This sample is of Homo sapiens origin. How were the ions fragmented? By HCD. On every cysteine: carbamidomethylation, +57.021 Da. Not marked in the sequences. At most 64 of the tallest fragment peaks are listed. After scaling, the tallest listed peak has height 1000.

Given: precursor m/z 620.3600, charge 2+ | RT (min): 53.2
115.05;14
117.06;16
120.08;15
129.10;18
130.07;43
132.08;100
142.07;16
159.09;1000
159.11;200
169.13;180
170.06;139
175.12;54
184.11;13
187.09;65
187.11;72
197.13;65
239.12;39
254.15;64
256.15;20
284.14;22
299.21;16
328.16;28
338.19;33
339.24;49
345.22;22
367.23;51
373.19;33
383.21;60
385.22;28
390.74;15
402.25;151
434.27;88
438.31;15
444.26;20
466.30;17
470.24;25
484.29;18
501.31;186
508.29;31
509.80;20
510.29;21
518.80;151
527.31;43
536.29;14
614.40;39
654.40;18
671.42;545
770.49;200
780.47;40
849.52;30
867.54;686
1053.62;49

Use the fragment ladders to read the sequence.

The precursor ion (m/z 620.3600, charge 2+) has a neutral mass of 1238.705 Da.

y series, read from the C-terminus, starting from water plus a proton (19.018):
y1 175.12: +156.10 = R
y3 345.22: +170.10 = a gap that could be A + V, or G + L/I
y4 402.25: +57.03 = G
y5 501.31: +99.06 = V
y6 614.40: +113.09 = L/I
y7 671.42: +57.02 = G
y8 770.49: +99.07 = V
y9 867.54: +97.05 = P
y10 1053.62: +186.08 = W
Mass difference, last y ion to MH+: 186.09 = a gap that could be W, or S + V

Start at 1.007 (a proton) and follow the b series from the N-terminus:
b2 187.11: +186.10 = a gap that could be S + V
b3 373.19: +186.08 = W
b4 470.24: +97.05 = P

These steps get as far as [186.10 Da]WPVGLVG[170.10 Da]R, leaving the gaps open. Leu and Ile weigh the same, so both are written L.

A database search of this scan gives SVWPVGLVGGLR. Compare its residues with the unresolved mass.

- SV: calculated 186.100, observed 186.10
- GL: calculated 170.106, observed 170.10
Whole peptide: calculated 1238.714 Da, measured 1238.705.

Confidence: highly likely
Assignments: 159.09 is W immonium, 159.11 is a2, 169.13 is PV-CO internal, 175.12 is y1, 187.11 is b2, 197.13 is PV internal, 254.15 is PVG internal, 256.15 is WP-CO internal, 284.14 is WP internal, 345.22 is y3, 367.23 is PVGL internal, 373.19 is b3, 383.21 is VWP internal, 385.22 is y4-NH3, 402.25 is y4, 434.27 is y9 2+, 466.30 is PVGLV internal, 470.24 is b4, 484.29 is y5-NH3, 501.31 is y5, 518.80 is y10-NH3 2+, 527.31 is y10 2+, 614.40 is y6, 654.40 is y7-NH3, 671.42 is y7, 770.49 is y8, 867.54 is y9, 1053.62 is y10